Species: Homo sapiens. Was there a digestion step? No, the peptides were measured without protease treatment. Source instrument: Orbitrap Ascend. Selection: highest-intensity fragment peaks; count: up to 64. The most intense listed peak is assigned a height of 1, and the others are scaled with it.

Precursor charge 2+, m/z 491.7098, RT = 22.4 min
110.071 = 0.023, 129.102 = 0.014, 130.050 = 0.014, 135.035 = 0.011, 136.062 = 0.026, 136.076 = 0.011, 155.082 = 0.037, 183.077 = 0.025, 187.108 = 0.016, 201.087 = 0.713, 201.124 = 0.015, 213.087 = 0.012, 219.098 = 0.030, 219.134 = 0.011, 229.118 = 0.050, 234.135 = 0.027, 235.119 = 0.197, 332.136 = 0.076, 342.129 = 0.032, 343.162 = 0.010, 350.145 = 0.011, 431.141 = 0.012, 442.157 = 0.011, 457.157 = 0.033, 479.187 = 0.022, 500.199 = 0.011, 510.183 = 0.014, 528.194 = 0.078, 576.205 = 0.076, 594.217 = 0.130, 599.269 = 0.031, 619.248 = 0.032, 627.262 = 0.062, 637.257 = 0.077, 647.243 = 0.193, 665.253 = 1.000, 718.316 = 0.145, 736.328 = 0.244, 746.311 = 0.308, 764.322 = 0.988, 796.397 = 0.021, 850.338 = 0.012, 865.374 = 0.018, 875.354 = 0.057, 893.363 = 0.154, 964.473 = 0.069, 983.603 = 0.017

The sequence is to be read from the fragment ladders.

The precursor m/z of 491.7098 at charge 2+ translates to a neutral mass of 981.405 Da.

Reading from the N-terminal end, the b series starts at a proton (1.007):
b2 235.119: +234.112 = a gap consistent with A + Y, or F + S, or H + P
b3 350.145: +115.026 = D
b4 479.187: +129.042 = E
b5 594.217: +115.030 = D
b6 665.253: +71.036 = A
b7 764.322: +99.069 = V
b8 893.363: +129.041 = E
From the final b ion to the full peptide (MH+, water subtracted): 71.04 = A

These steps get as far as {234.112}DEDAVEA, leaving the gaps open.

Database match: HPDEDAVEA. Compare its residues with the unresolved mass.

234.112 Da is HP, whose residues add up to 234.112.
The peptide's calculated mass is 981.404 Da.

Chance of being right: 0.99
Assigned peaks: 110.07 [immonium H] | 201.09 [y2-H2O] | 201.12 [int(VE-CO)] | 213.09 [int(PD)] | 219.10 [y2] | 229.12 [int(VE)] | 235.12 [b2] | 332.14 [b3-H2O] | 342.13 [int(PDE)] | 350.15 [b3] | 431.14 [int(DEDA)] | 457.16 [int(PDED)] | 479.19 [b4] | 528.19 [int(PDEDA)] | 576.21 [b5-H2O] | 594.22 [b5] | 627.26 [int(PDEDAV)] | 637.26 [a6] | 647.24 [b6-H2O] | 665.25 [b6] | 736.33 [a7] | 746.31 [b7-H2O] | 764.32 [b7] | 865.37 [a8] | 875.35 [b8-H2O] | 893.36 [b8]